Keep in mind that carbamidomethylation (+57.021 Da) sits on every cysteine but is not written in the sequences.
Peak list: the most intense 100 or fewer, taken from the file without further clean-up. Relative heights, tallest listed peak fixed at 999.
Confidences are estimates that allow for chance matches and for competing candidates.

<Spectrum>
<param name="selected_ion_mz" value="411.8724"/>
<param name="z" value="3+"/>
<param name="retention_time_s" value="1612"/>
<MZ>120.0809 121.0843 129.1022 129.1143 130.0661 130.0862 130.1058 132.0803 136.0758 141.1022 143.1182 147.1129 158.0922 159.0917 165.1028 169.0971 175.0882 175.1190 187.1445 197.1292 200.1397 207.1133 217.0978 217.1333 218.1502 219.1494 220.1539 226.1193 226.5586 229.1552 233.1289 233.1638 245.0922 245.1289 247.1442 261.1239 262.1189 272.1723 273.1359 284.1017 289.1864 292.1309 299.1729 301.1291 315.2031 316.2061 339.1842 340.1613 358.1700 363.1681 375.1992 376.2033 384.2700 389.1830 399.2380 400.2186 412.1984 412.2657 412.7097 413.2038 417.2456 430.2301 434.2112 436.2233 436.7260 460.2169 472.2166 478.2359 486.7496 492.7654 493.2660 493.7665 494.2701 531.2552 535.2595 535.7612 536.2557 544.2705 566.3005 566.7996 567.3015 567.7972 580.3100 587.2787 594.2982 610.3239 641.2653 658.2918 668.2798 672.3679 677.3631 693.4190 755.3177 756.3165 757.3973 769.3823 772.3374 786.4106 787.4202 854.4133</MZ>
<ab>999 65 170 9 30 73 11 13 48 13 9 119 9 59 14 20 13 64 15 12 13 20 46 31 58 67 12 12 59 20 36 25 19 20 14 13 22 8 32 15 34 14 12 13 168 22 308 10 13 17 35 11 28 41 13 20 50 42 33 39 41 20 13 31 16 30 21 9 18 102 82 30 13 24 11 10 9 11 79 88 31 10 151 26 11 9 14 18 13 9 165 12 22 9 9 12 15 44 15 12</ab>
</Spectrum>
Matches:
- FNWNNKDPAK - 0.99
Elemental formula: C56H80N16O16; Theoretical neutral mass: 1232.5938 Da; Error: +1.3 ppm; Backbone bonds with an ion: 7 of 9; Protein's organism: Fervidobacterium pennivorans; Peptide ends: one end was not made by the enzyme; Residues the ladder does not order: F1-N2, N5-K6
Labelled peaks:
147.1129: y1
218.1502: y2
315.2031: y3
430.2301: y4
672.3679: y6
786.4106: y7
486.7496: y8 2+
262.1189: b2
129.1022: y1-H2O
130.0862: y1-NH3
200.1397: y2-H2O
769.3823: y7-NH3
478.2359: y8-NH3 2+
535.2595: y9-NH3 2+
245.0922: b2-NH3
141.1022: PA-CO internal
169.0971: PA internal
273.1359: NW-CO internal
301.1291: NW internal
358.1700: NKD internal
472.2166: NNKD internal
120.0809: immonium F
159.0917: immonium W
121.0843: immonium F 13C
316.2061: y3 13C
535.7612: y9-NH3 2+ 13C
787.4202: y7 13C

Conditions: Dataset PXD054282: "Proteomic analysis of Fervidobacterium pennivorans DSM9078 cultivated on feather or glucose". Organism: Fervidobacterium pennivorans DSM 9078. Proteins were proteolysed with trypsin. MS/MS acquired on Orbitrap Exploris 480.